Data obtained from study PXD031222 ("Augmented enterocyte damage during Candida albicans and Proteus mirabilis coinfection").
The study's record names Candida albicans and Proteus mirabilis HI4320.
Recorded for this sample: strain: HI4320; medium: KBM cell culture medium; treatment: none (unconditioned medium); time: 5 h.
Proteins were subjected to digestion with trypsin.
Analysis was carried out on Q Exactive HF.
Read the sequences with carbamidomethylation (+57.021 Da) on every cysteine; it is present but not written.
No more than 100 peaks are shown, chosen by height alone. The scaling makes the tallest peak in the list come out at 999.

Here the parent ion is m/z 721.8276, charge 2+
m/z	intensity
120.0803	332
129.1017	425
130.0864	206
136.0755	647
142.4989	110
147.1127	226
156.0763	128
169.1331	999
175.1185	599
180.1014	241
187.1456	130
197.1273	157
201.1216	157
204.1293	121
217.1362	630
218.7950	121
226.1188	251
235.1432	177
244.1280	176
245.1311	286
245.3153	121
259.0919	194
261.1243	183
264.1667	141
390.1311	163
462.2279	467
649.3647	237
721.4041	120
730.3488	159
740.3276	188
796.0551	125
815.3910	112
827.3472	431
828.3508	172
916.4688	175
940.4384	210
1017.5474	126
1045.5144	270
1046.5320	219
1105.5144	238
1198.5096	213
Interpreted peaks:
175.1185 y1+ +R
462.2279 y4+ +ASE
740.3276 y6+ +YD
827.3472 y7+ +S
940.4384 y8+ +I
1198.5096 y10+ +EE
245.1311 b2+ +LM
217.1362 a2+
390.1311 MEE internal
136.0755 imm Y
828.3508 y7+ isotope
Ranked matches:
1. LMEEISYDASER, probability 0.99
Elemental formula: C60H95N15O24S | Calculated mass: 1441.6395 Da | Mass error: +0.8 ppm | Bonds covered: 6 of 11 | Protein match: ATP-dependent protease ATPase subunit HslU (hslU, B4F171) | Stretches of unproven order: L1-M2, Y7-D8, A9-E11